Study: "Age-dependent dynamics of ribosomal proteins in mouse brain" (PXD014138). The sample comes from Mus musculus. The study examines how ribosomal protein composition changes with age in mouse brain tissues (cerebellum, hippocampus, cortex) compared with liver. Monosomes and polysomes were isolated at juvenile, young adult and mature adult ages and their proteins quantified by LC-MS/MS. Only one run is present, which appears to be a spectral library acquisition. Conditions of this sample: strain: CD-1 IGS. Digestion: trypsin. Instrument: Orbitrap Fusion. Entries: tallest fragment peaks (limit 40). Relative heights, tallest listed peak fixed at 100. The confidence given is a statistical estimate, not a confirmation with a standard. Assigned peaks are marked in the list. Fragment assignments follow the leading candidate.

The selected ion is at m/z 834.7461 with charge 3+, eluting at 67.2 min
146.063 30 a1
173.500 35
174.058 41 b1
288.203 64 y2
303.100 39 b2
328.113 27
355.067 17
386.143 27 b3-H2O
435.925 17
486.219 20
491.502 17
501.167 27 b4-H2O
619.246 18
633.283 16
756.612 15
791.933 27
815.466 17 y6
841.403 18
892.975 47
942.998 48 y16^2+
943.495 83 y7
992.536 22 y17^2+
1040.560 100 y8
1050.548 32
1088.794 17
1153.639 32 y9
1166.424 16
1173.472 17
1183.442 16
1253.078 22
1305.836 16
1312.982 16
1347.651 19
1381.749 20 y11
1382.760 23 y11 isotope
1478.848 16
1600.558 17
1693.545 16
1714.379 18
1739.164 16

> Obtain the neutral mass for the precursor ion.
2501.216 Da, from (m/z − 1.00728) × 3.

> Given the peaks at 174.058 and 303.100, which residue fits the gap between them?
The spacing of 129.042 matches glutamate (E), whose residue mass is 129.043.

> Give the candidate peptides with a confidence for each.
(ac)-METDVTSDTVEVLPQHKFDLR
Posterior probability: 99%